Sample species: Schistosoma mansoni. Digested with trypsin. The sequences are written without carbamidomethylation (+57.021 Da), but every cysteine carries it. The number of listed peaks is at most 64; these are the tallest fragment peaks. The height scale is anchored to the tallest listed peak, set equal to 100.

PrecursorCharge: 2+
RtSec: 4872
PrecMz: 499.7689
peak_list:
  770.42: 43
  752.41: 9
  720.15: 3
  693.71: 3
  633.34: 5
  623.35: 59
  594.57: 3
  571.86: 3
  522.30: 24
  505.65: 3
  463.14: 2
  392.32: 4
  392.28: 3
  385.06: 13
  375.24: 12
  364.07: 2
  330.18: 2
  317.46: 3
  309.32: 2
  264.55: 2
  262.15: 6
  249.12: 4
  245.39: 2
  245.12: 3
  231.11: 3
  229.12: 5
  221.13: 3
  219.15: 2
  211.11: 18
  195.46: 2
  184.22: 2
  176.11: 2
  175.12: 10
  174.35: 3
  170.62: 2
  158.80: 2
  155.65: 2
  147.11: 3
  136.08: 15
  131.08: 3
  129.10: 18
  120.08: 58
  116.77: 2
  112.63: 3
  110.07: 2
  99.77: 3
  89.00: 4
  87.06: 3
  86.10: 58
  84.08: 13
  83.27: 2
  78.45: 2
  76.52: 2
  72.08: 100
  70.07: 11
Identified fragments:
y1 +R: 175.12
y2 +S: 262.15
y3 +L: 375.24
y4 +F: 522.30
y5 +T: 623.35
y6 +F: 770.42
b2 +(+42.01)-SV: 229.12
y2-NH3: 245.12
y6-H2O: 752.41
b2-H2O: 211.11
internal FT-CO: 221.13
internal FT-H2O: 231.11
internal FT: 249.12
immonium V: 72.08
immonium L/I: 86.10
immonium F: 120.08
Proposed peptides:
  (+42.01)-SVFTFLSR [0.99]
Molecular formula: C47H71N11O13
Theoretical neutral mass: 997.5233 Da
Protein match: proline--tRNA ligase (A0A3Q0KDH6)
Protein positions: 2-9
Organism: Schistosoma mansoni
Neutral mass: 997.523 Da